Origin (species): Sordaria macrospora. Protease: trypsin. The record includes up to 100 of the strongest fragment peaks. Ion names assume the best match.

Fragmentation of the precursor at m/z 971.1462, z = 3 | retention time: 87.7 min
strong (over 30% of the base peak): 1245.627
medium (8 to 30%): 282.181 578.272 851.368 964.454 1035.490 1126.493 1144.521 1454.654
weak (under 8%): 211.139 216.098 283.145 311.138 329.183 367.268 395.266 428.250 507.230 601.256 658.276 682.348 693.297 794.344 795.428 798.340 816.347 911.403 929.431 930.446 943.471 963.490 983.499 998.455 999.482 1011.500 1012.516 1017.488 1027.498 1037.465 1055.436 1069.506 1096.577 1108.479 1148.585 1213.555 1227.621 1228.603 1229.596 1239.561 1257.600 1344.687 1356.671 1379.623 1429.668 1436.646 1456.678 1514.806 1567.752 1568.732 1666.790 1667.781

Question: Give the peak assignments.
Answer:
507.230	y5
578.272	y6 +A
693.297	y7 +D
794.344	y8 +T
851.368	y9 +G
964.454	y10 +I
1035.490	y11 +A
1148.585	y12 +I
1245.627	y13 +P
1344.687	y14 +V
1514.806	y16 +GL
311.138	b2 +YF
911.403	b10
1055.436	b12 +GS
1126.493	b13 +A
1239.561	b14 +L
1454.654	b17 +SAG
1567.752	b18 +L
1666.790	b19 +V
1017.488	y11-H2O
1227.621	y13-H2O
1228.603	y13-NH3
1108.479	b13-H2O
1379.623	b16-H2O
1436.646	b17-H2O
283.145	a2
216.098	SGA internal
282.181	PIA internal
329.183	GSAL internal
395.266	PIAI internal
1229.596	y13-NH3 isotope
1667.781	b19 isotope

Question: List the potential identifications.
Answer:
* YFPGGSSSGAGSALSAGLVPIAIGTDAGGSMR [firm, 99%]

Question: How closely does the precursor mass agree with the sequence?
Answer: The calculated m/z equals 971.1467; accordingly, the error equals -0.5 ppm.

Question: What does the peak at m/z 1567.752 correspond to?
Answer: m/z 1567.752, ion b18, the first 18 residues (YFPGGSSSGAGSALSAGL), charge 1+.